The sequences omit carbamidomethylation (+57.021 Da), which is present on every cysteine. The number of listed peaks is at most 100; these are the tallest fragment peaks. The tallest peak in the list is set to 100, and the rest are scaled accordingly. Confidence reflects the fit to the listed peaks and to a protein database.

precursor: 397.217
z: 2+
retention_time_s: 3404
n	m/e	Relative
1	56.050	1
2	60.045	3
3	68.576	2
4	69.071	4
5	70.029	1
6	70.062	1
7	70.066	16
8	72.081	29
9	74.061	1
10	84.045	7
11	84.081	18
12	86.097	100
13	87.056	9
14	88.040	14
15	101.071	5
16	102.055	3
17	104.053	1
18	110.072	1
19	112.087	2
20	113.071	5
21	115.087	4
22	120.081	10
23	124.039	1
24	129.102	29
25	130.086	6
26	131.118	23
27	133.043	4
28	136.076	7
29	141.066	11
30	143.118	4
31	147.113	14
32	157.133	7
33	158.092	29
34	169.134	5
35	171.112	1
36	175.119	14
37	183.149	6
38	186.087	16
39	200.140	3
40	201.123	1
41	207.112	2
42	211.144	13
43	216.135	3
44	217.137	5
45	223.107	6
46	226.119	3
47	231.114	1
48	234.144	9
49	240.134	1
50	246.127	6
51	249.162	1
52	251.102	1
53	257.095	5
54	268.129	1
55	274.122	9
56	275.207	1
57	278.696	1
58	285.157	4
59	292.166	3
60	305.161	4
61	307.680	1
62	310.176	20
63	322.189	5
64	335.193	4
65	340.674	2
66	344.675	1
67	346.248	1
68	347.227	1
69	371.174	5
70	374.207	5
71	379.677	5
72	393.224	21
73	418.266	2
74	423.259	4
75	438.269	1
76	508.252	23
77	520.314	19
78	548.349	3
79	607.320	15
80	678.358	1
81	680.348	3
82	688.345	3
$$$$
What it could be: {"AMAPYLK": "50%"}
What each peak is:
70.066 → Imm-P
84.081 → Imm-K-NH3
86.097 → Imm-L/I
104.053 → Imm-M
129.102 → y1-H2O
130.086 → y1-NH3
136.076 → Imm-Y
147.113 → y1
246.127 → a3
274.122 → b3
371.174 → b4
374.207 → internal-PYL
423.259 → y3
520.314 → y4

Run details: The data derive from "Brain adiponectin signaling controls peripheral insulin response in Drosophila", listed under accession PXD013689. The sample is from Drosophila melanogaster. Sample details: material: whole larvae lysate; extract: anti-Myc immunoprecipitation. Proteolytic enzyme: trypsin. Instrument used: Q Exactive.